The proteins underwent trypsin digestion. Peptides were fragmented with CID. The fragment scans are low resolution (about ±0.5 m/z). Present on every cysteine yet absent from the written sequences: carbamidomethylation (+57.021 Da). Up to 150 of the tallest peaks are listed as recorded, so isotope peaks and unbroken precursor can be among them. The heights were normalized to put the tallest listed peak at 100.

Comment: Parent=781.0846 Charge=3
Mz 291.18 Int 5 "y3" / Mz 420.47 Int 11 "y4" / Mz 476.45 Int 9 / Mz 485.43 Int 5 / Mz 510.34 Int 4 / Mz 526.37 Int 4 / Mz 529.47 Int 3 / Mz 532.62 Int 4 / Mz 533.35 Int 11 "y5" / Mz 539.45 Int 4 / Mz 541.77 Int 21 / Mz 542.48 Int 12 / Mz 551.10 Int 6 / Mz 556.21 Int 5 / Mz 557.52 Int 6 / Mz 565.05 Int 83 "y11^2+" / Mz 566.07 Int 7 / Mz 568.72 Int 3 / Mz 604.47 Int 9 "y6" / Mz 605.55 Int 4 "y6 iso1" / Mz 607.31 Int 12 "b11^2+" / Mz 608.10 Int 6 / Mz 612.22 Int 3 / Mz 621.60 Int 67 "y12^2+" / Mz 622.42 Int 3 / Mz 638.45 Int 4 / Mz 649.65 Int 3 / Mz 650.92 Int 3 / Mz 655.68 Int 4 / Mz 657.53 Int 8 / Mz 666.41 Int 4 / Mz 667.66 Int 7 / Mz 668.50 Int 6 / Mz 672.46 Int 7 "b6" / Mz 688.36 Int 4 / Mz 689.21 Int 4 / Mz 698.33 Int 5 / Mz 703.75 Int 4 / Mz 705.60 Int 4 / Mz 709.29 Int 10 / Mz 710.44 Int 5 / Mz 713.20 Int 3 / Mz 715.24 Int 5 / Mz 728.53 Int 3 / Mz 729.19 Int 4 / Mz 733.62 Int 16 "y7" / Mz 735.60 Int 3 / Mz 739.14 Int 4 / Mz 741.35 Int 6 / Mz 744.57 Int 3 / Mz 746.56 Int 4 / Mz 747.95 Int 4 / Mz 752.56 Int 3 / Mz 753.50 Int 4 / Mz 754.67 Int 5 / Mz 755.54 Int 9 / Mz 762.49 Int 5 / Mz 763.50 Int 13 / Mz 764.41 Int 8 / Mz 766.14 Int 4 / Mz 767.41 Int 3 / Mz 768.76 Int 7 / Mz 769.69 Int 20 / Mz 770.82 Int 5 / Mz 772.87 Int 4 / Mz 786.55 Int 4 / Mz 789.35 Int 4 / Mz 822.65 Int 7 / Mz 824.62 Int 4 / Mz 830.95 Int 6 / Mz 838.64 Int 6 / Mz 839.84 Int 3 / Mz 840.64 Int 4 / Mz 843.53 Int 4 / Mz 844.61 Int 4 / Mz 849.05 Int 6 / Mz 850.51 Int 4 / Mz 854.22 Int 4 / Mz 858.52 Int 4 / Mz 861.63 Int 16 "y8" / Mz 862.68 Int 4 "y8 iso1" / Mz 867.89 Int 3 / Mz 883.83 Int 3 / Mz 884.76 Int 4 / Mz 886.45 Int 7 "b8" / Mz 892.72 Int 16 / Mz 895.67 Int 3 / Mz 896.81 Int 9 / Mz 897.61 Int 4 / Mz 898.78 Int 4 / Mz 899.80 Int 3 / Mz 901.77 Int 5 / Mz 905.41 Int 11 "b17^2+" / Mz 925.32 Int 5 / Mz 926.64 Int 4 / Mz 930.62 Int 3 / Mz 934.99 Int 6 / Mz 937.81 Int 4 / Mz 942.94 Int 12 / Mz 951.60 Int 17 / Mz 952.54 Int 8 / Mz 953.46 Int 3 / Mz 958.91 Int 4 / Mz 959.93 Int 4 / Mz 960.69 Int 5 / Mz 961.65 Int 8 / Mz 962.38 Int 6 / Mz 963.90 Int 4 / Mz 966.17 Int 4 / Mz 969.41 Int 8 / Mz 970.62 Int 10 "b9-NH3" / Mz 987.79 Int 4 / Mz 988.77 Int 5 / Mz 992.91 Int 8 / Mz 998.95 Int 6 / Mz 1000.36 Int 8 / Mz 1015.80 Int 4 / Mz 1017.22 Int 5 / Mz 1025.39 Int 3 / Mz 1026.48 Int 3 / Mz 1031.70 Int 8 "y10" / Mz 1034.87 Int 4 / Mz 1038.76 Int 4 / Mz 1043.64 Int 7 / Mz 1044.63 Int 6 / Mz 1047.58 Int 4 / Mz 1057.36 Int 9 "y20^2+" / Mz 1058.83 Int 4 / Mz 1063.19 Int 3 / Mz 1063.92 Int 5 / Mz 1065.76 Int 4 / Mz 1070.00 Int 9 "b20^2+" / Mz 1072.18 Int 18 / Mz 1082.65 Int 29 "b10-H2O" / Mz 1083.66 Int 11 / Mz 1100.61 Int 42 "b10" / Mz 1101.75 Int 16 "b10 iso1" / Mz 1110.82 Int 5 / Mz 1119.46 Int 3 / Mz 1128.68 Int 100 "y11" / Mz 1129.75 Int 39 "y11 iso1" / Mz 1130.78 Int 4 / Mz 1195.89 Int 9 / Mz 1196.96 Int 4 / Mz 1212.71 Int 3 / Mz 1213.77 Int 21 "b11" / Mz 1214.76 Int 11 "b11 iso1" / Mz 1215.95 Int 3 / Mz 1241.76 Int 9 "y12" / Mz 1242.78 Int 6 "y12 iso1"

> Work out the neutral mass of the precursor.
Computed: 2340.232 Da. Method: (m/z − 1.00728) × 3.

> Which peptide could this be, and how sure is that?
IDQSLDITTILPAVQEAIESGK - secure, 99%

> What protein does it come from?
Glutamate synthase [NADPH] large chain (gltA, P39812), residues 1217 to 1238.